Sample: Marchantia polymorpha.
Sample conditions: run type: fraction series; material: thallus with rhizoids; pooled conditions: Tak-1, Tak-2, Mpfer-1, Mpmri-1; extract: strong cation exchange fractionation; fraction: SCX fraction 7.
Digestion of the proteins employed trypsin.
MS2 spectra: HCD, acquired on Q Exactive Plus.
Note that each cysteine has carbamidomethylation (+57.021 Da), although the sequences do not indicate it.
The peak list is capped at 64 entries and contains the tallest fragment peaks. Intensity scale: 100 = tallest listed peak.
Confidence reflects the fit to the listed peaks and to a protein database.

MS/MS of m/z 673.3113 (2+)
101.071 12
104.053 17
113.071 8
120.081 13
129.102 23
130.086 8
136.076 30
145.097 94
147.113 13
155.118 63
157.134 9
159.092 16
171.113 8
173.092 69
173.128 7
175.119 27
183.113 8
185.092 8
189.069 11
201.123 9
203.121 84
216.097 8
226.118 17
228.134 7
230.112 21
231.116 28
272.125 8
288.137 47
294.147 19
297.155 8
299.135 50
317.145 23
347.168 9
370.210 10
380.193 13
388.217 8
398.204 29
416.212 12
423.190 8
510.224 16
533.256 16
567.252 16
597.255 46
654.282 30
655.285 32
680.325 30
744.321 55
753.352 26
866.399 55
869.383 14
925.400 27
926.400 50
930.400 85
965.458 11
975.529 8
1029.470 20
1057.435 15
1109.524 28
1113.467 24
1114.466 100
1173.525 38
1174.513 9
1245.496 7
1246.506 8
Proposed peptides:
- TAGSVWFSSEM(+15.99)K	0.99
Modified residues: oxidation on M11 | Chemical formula: C59H88N14O20S | Mass error: +4.5 ppm | Share of listed intensity explained: 50% | Order not fixed by the main ion series: T1-A2
Assigned peaks: imm(M) at 104.053, imm(F) at 120.081, y1-H2O at 129.102, y1-NH3 at 130.086, a2 at 145.097, y1 at 147.113, imm(W) at 159.092, b2 at 173.092, internal-AGS at 216.097, b3 at 230.112, y2 at 294.147, b4-H2O at 299.135, b4 at 317.145, a5 at 388.217, b5-H2O at 398.204, b5 at 416.212, y3 at 423.190, y4 at 510.224, y5-CH4SO at 533.256, y5 at 597.255, y6-CH4SO at 680.325, y6 at 744.321, y7-CH4SO at 866.399, y7 at 930.400, y8 at 1029.470, y10-CH4SO at 1109.524, y10 at 1173.525